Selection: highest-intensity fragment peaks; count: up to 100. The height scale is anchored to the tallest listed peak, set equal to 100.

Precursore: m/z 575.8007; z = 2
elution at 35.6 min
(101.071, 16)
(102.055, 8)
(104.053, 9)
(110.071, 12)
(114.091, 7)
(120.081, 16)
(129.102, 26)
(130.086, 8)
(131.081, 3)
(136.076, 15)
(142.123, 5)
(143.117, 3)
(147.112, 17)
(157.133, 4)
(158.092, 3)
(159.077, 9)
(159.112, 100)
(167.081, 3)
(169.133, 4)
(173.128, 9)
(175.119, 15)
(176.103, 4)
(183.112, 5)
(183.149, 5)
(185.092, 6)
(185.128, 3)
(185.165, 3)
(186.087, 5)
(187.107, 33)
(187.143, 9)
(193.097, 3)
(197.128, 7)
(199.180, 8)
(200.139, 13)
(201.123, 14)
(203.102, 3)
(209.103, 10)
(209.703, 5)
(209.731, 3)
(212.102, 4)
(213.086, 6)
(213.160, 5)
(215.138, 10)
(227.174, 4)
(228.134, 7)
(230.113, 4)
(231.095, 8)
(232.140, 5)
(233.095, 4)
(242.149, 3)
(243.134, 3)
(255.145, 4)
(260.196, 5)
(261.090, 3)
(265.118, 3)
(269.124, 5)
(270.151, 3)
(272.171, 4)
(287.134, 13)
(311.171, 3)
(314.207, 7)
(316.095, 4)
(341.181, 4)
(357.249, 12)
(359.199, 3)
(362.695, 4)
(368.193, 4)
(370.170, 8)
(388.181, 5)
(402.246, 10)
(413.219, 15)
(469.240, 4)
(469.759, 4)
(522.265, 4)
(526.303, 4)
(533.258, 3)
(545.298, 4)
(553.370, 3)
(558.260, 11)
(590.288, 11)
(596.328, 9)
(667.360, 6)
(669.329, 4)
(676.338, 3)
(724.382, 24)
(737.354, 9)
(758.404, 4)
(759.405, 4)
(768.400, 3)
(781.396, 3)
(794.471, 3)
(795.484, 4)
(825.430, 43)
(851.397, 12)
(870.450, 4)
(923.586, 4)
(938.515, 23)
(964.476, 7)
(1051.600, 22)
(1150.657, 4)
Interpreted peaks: y1 175.119; y2 272.171; y3 359.199; y5 533.258; y6 590.288; y7 737.354; y8 851.397; y9 964.476; b2 187.107; y1-NH3 158.092; y2-NH3 255.145; y6-NH3^2 287.134; a2 159.112; imm. F 120.081
Proposed peptide: SVINFGSSSPR
Match probability: 90%
Mods: none | Calculated mass: 1149.5778 Da | Matched intensity: 27% | Backbone bonds with an ion: 8 of 10 | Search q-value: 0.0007 | Source protein: Keratin, type II cuticular Hb4 (Krt84, Q99M73) | Protein positions: 54-64 | Precursor neutral mass: 1149.587 Da | Residues whose order the peaks leave open: S1-V2

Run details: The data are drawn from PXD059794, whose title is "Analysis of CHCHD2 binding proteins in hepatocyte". Species sampled: Mus musculus. Digested with trypsin. Instrument: Q Exactive HF.